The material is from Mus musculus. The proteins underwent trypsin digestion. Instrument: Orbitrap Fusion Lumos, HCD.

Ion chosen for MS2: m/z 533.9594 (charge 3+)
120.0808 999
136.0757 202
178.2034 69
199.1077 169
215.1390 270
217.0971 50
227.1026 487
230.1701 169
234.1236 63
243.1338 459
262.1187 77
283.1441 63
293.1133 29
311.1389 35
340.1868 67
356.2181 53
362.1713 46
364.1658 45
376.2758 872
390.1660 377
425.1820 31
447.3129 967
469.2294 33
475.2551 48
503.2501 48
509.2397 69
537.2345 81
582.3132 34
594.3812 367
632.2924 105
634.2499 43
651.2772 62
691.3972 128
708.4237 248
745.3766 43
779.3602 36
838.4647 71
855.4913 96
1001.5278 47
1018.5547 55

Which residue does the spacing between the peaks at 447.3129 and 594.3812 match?
The spacing of 147.0683 matches phenylalanine (F), whose residue mass is 147.0684.

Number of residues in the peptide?
The peptide is 11 residues long.

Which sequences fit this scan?
- IEIPEYFNFAK[TMT6plex], 0.99

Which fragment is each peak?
[(120.0808, "F immonium"), (136.0757, "Y immonium"), (199.1077, "internal-PE-CO"), (215.1390, "a2"), (227.1026, "internal-PE"), (230.1701, "tag ion"), (234.1236, "internal-FN-CO"), (243.1338, "b2"), (262.1187, "internal-FN"), (283.1441, "internal-YF-CO"), (293.1133, "internal-EY"), (311.1389, "internal-YF"), (340.1868, "internal-EIP"), (356.2181, "b3"), (376.2758, "y1"), (390.1660, "internal-PEY"), (425.1820, "internal-YFN"), (447.3129, "y2"), (469.2294, "internal-EIPE"), (503.2501, "internal-IPEY"), (537.2345, "internal-PEYF"), (582.3132, "b5"), (594.3812, "y3"), (651.2772, "internal-PEYFN"), (691.3972, "y4-NH3"), (708.4237, "y4"), (745.3766, "b6"), (838.4647, "y5-NH3"), (855.4913, "y5"), (1001.5278, "y6-NH3"), (1018.5547, "y6")]

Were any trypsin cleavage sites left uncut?
None were missed.

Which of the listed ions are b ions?
b2, b3, b5 and b6.